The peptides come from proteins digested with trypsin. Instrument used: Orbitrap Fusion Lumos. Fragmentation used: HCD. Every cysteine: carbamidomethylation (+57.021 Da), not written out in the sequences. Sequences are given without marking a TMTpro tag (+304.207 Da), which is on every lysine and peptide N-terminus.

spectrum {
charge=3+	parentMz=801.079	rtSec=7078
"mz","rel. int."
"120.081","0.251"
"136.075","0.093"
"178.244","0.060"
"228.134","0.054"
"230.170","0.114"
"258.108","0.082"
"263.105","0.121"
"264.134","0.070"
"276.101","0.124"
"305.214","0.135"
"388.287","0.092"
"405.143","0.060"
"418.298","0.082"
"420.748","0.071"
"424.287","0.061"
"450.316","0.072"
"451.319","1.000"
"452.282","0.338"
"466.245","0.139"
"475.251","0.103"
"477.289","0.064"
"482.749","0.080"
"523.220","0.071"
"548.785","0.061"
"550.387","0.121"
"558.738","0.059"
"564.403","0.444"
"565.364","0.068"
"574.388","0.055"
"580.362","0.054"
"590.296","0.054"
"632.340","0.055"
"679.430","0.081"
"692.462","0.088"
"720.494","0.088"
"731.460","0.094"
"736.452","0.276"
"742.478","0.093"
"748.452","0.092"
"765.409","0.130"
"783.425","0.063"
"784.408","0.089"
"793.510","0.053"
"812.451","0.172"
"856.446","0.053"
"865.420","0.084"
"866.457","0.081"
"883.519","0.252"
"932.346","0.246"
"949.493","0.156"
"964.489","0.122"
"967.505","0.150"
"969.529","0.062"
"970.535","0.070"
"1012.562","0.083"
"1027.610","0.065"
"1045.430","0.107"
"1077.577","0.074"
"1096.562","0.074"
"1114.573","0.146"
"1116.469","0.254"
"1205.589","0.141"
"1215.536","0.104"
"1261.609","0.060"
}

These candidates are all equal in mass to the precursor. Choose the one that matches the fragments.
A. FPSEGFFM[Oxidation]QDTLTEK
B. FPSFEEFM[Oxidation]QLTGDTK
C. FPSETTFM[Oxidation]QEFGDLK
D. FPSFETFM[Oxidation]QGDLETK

Candidate C.

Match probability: 99%
Peak labels: 120.081: imm F; 258.108: int(QE); 276.101: int(M[Oxidation]Q); 305.214: whole tag; 405.143: int(M[Oxidation]QE); 424.287: a1; 451.319: y1; 452.282: b1; 564.403: y2; 679.430: y3; 736.452: y4; 765.409: b4; 866.457: b5; 883.519: y5; 949.493: b6-H2O; 967.505: b6; 1012.562: y6; 1096.562: b7-H2O; 1114.573: b7; 1261.609: b8